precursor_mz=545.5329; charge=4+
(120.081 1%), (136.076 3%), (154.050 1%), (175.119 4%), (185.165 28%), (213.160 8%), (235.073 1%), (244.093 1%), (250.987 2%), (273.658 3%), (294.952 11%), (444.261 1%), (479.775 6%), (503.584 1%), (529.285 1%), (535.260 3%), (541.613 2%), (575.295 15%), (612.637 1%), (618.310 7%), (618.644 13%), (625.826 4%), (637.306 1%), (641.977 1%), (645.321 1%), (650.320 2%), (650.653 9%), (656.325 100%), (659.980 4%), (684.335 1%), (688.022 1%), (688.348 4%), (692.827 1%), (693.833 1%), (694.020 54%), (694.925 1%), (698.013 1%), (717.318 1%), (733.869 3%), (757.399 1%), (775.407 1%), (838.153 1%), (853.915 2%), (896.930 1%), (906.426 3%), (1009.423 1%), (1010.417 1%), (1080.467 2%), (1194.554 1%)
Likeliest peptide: VLNETRSQ[Deamidated]YEALVETNRR 0.75 / VLN[Deamidated]ETRSQYEALVETNRR 0.25
Localization is not certain.
Labelled peaks (best match): Y immonium 136.076, y1 175.119, a2 185.165, b2 213.160, internal NE 244.093, y4^2 273.658, y7^2 444.261, y8^2 479.775, y4-NH3 529.285, y13^3 541.613, y14^3 575.295, y15^3 618.310, y15^3+i 618.644, y10^2 625.826, y16^3 656.325, y17^3 694.020, y12^2 733.869, y6-NH3 757.399

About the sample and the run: The sample originates from Homo sapiens. Proteolysis: trypsin. MS2 fragmentation method: HCD.